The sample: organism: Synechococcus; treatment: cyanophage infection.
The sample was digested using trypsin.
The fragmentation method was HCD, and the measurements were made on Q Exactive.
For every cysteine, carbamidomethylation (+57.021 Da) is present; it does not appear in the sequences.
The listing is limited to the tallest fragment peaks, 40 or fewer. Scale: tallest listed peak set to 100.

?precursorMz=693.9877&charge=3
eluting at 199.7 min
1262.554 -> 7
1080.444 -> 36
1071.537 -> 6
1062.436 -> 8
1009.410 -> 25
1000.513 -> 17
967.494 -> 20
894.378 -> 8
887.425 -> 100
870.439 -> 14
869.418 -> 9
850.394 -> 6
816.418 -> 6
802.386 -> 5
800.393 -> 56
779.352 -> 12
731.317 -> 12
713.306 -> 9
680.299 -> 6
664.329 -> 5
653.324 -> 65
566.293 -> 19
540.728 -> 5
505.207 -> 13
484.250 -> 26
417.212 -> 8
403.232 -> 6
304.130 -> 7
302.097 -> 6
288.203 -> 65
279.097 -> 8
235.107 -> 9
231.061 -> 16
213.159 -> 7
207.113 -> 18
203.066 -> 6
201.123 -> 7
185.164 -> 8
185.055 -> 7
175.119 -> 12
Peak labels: 175.119: y1; 288.203: y2; 403.232: y3; 566.293: y4; 653.324: y5; 800.393: y6; 887.425: y7; 1000.513: y8; 1071.537: y9; 231.061: b2; 302.097: b3; 731.317: b7; 894.378: b8; 1009.410: b9; 505.207: b9^2; 1080.444: b10; 540.728: b10^2; 869.418: y7-H2O; 713.306: b7-H2O; 1062.436: b10-H2O; 1262.554: b12-H2O; 203.066: a2; 201.123: internal LS; 207.113: internal SF-CO; 235.107: internal SF; 279.097: internal YD
Likeliest peptide: DDADKSVYDALSFSYDLR - secure, 99%
Modified residues: none
Theoretical neutral mass: 2078.9433 Da
Error: -1.0 ppm
Matched intensity: 80%
Neutral mass: 2078.941 Da
Specificity: one end was not made by the enzyme
Stretches of unproven order: D4-V7